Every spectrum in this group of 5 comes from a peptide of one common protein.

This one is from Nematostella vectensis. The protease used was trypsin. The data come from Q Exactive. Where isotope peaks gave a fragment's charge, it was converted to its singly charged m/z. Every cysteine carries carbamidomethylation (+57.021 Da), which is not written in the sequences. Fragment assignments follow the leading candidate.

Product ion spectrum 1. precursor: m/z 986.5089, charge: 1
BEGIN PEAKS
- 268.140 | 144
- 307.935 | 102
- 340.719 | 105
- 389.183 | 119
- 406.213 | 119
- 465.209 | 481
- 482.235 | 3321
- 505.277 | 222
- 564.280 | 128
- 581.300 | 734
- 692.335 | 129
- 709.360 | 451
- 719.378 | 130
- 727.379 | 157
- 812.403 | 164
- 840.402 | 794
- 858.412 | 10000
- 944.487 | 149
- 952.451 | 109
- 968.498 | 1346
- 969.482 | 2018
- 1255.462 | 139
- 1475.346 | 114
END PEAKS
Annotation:
| m/z | ion |
|---|---|
| 406.21 | y3 |
| 505.28 | y4 |
| 719.38 | y6 |
| 268.14 | b2 |
| 482.24 | b4 |
| 581.30 | b5 |
| 709.36 | b6 |
| 840.40 | b7 |
| 465.21 | b4-NH3 |
| 564.28 | b5-NH3 |
| 692.34 | b6-NH3 |
| 812.40 | a7 |
| 968.50 | parent-H2O |
| 969.48 | parent-NH3 |
Peptide matches: {"(-17.03)-QRVDVQMK": "99%"}

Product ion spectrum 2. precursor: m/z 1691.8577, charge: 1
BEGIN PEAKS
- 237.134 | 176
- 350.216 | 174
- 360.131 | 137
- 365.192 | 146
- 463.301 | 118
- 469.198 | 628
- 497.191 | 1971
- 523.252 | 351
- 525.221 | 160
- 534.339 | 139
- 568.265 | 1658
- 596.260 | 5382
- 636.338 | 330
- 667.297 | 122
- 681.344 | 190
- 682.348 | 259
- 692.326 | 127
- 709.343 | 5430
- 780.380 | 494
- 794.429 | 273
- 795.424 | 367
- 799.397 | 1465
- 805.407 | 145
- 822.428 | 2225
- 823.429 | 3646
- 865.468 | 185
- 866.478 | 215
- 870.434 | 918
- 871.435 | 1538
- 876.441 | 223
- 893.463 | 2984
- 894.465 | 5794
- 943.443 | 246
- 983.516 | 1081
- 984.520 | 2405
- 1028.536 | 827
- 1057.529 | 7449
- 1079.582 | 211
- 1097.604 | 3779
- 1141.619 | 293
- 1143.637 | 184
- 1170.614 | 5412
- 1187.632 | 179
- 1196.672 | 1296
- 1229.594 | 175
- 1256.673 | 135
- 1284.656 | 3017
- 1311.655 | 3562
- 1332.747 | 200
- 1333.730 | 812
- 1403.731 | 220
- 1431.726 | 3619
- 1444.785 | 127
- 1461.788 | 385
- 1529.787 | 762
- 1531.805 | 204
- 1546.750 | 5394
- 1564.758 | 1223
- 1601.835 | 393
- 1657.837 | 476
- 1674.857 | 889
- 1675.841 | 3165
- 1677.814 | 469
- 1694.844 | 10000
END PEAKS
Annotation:
| m/z | ion |
|---|---|
| 523.25 | y4 |
| 636.34 | y5 |
| 799.40 | y6 |
| 870.43 | y7 |
| 983.52 | y8 |
| 360.13 | b3 |
| 497.19 | b4 |
| 596.26 | b5 |
| 709.34 | b6 |
| 822.43 | b7 |
| 893.46 | b8 |
| 1079.58 | y9-NH3 |
| 805.41 | b7-NH3 |
| 876.44 | b8-NH3 |
| 469.20 | a4 |
| 568.27 | a5 |
| 681.34 | a6 |
| 794.43 | a7 |
| 865.47 | a8 |
| 350.22 | int HVI |
| 365.19 | int QHV |
| 463.30 | int HVIL |
| 525.22 | int CQHV |
Peptide matches: {"ACQHVILAYLNFDK": "99%"}

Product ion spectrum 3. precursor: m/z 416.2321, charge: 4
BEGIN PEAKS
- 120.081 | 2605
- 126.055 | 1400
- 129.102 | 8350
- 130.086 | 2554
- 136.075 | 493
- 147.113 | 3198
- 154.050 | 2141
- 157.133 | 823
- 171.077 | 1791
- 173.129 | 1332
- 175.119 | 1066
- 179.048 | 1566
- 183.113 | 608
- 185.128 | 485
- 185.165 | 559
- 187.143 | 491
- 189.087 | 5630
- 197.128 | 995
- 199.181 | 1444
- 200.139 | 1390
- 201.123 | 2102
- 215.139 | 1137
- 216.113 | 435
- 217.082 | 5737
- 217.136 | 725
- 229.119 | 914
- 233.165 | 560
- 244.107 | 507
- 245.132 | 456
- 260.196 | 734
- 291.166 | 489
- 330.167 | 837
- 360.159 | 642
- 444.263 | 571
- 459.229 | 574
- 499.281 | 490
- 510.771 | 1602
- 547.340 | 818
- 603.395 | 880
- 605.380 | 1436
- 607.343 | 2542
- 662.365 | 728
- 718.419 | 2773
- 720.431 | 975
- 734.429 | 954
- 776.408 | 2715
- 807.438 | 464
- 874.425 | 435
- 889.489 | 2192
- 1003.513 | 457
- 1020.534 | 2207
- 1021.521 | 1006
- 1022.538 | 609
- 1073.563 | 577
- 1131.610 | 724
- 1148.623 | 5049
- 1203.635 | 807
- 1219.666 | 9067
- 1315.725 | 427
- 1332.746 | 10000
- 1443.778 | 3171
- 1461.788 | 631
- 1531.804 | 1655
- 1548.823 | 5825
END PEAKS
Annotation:
| m/z | ion |
|---|---|
| 147.11 | y1 |
| 547.34 | y4 |
| 662.37 | y5 |
| 776.41 | y6 |
| 889.49 | y7 |
| 1020.53 | y8 |
| 510.77 | y8++ |
| 1148.62 | y9 |
| 1219.67 | y10 |
| 1332.75 | y11 |
| 1461.79 | y12 |
| 1548.82 | y13 |
| 201.12 | b2 |
| 330.17 | b3 |
| 129.10 | y1-H2O |
| 130.09 | y1-NH3 |
| 1003.51 | y8-NH3 |
| 1131.61 | y9-NH3 |
| 1315.73 | y11-NH3 |
| 1443.78 | y12-H2O |
| 1531.80 | y13-NH3 |
| 183.11 | b2-H2O |
| 173.13 | a2 |
| 157.13 | int IA-CO |
| 185.13 | int IA |
| 189.09 | int SE-CO |
| 200.14 | int AK |
| 217.08 | int SE |
| 217.14 | int ML-CO |
| 245.13 | int ML |
| 444.26 | int IAKM |
Peptide matches: {"LSEIAKMLNDRLMK": "99%"}

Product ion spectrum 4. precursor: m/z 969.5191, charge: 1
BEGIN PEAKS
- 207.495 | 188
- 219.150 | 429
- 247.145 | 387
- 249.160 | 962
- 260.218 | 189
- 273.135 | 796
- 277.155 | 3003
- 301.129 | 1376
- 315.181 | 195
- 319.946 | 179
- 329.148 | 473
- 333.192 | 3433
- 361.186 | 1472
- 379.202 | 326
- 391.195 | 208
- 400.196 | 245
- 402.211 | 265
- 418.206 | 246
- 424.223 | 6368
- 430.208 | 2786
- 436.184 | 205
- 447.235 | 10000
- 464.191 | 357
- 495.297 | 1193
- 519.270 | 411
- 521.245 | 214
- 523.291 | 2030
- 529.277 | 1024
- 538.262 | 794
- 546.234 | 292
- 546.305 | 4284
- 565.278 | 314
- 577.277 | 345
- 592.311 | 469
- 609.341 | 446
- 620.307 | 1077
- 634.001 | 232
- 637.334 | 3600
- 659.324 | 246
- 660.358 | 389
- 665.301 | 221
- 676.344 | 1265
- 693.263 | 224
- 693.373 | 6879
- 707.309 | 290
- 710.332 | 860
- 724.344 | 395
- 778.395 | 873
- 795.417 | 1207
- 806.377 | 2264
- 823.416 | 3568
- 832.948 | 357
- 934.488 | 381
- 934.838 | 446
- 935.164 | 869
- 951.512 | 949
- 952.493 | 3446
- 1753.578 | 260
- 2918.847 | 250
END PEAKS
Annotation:
| m/z | ion |
|---|---|
| 333.19 | y2 |
| 447.24 | y3 |
| 546.31 | y4 |
| 693.37 | y5 |
| 277.16 | b2 |
| 424.22 | b3 |
| 523.29 | b4 |
| 637.33 | b5 |
| 823.42 | b6 |
| 315.18 | y2-H2O |
| 529.28 | y4-NH3 |
| 676.34 | y5-NH3 |
| 620.31 | b5-NH3 |
| 249.16 | a2 |
| 495.30 | a4 |
| 609.34 | a5 |
| 795.42 | a6 |
| 951.51 | parent-H2O |
| 952.49 | parent-NH3 |
| 219.15 | int FV-CO |
| 247.15 | int FV |
| 273.14 | int NW-CO |
| 301.13 | int NW |
| 361.19 | int FVN |
| 400.20 | int VNW |
Peptide matches: {"YIFVNWK": "99%"}

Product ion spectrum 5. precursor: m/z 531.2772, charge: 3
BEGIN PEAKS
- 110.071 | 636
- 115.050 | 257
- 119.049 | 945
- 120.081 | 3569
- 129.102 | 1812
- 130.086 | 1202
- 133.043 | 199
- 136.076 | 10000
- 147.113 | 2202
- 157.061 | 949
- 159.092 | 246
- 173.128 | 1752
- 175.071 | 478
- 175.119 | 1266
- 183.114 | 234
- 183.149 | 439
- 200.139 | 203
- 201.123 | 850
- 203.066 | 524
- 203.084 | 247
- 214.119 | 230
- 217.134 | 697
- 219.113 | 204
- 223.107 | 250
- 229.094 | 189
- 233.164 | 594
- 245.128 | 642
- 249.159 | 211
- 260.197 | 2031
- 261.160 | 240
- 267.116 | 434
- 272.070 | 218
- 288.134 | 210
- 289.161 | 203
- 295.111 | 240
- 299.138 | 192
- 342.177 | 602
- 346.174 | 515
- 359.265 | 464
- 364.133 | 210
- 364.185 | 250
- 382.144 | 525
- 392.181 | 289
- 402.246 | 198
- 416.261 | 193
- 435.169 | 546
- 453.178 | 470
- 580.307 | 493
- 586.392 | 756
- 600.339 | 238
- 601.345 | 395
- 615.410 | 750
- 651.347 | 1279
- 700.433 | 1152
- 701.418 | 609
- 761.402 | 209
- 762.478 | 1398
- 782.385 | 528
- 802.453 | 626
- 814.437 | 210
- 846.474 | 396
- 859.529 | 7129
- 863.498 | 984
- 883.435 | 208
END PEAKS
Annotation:
| m/z | ion |
|---|---|
| 147.11 | y1 |
| 260.20 | y2 |
| 359.27 | y3 |
| 586.39 | y5 |
| 700.43 | y6 |
| 863.50 | y7 |
| 201.12 | b2 |
| 364.19 | b3 |
| 129.10 | y1-H2O |
| 130.09 | y1-NH3 |
| 846.47 | y7-NH3 |
| 183.11 | b2-H2O |
| 346.17 | b3-H2O |
| 173.13 | a2 |
| 203.08 | int MA |
| 229.09 | int NN |
| 267.12 | int YM-CO |
| 295.11 | int YM |
| 342.18 | int NNL |
| 364.13 | int SYM-H2O |
| 382.14 | int SYM |
| 453.18 | int SYMA |
| 136.08 | immonium Y |
Peptide matches: {"LSYMAYYNNLVLK": "99%"}

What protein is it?
Vitellogenin (NEMVEDRAFT_v1g205229, A7S177).

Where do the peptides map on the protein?
YIFVNWK (301-307), QRVDVQMK (535-542), LSEIAKMLNDRLMK (543-556), ACQHVILAYLNFDK (577-590), LSYMAYYNNLVLK (677-689).

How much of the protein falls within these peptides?
The peptides cover 56 of the 1488 residues, i.e. 4%.